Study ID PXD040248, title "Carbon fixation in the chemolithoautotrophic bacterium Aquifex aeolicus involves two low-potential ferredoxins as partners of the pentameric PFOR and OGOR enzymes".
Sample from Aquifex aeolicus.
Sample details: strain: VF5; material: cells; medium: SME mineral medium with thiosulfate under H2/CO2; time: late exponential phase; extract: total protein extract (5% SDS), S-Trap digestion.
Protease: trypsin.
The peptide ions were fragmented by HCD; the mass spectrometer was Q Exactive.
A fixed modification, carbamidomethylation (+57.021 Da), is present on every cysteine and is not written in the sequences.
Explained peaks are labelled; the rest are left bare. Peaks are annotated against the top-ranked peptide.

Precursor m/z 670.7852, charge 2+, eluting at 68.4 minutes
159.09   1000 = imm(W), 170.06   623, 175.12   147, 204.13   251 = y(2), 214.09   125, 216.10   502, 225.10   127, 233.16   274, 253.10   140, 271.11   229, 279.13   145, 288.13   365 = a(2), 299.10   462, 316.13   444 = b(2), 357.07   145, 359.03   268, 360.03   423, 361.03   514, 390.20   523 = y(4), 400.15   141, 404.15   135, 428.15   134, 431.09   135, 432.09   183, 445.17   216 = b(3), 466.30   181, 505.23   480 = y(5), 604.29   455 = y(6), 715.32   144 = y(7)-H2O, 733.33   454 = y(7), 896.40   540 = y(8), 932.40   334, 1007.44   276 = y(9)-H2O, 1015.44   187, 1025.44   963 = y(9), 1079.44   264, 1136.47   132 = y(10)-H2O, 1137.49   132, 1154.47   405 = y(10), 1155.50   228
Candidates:
  WEEYEVDGEGK 99%
PTMs: none | Explained intensity: 52% | Bonds covered: 8 of 10 | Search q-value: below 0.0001 | Protein: Fumarate reductase iron-sulfur subunit (frdB2, O66892) | Position in protein: 15-25 | Stretches of unproven order: G8-E9, G10-K11